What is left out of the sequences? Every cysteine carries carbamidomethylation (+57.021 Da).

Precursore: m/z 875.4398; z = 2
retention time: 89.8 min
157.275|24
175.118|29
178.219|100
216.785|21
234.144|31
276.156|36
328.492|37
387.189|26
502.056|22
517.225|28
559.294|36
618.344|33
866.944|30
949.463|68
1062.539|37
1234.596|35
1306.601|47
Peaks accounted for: 276.156 = y2 +EK, 618.344 = y5 +TLQ, 949.463 = y8 +AME, 1062.539 = y9 +L, 1306.601 = y11 +DE, 559.294 = b5, 387.189 = y3-NH3, 866.944 = precursor-NH3++
Proposed peptides:
1) KAMLDELAMETLQEK (prob. 90%)
Mods: none | Calculated mass: 1748.8689 Da | Mass error: -2.2 ppm | Intensity explained: 49% | Bond coverage: 6 of 14 | From protein: GRIP1-associated protein 1 (GRIPAP1, Q4V328)

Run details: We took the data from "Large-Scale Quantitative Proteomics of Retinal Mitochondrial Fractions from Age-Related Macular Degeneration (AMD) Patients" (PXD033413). The material is from Homo sapiens. Digestion of the proteins employed trypsin. The instrument in this experiment was Orbitrap Fusion Lumos.